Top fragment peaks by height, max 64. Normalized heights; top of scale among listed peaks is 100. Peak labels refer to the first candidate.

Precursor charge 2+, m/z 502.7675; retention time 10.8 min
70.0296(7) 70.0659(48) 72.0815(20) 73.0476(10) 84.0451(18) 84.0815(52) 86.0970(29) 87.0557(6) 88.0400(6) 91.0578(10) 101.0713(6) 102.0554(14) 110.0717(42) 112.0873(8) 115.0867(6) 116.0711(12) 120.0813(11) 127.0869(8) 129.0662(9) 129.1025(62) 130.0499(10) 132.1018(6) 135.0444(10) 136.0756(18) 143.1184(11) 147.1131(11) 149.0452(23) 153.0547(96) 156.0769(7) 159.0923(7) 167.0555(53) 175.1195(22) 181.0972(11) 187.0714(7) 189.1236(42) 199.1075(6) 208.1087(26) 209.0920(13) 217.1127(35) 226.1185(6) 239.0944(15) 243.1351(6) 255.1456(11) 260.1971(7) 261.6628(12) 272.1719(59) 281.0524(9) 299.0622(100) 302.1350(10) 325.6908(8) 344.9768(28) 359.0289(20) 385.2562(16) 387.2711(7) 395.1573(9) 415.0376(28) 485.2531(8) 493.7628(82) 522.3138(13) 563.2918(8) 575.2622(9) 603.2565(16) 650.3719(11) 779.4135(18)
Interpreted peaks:
70.0659,imm P
84.0451,imm E-H2O
86.0970,imm L/I
101.0713,a1
102.0554,imm E
110.0717,imm H
112.0873,imm R-NH3
175.1195,y1
208.1087,b2-H2O
209.0920,b2-NH3
226.1185,b2
255.1456,y2-NH3
261.6628,y4²⁺
272.1719,y2
302.1350,b6-NH3²⁺
325.6908,y6²⁺
385.2562,y3
395.1573,b4-NH3
493.7628,precursor-H2O²⁺
522.3138,y4
603.2565,b6-NH3
650.3719,y6
779.4135,y7
Top candidate: QPEGAHLPR
Match probability: 99%
Modifications: none | Molecular formula: C43H69N15O13 | Calculated monoisotopic mass: 1003.5199 Da | Error: +0.5 ppm | Share of listed intensity explained: 38% | Order taken from the database: Q1-P2, G4-A5

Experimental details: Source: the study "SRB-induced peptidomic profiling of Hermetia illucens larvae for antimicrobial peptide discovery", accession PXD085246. Organism of origin: Hermetia illucens. Sample details: material: whole larvae; time: fifth-instar larvae, 24 h after challenge; treatment: untreated control; extract: 8 M urea lysate, ultrafiltration filtrate (peptides). The experiment did not involve protease digestion of the sample. The fragmentation method was HCD, and the measurements were made on Q Exactive HF-X.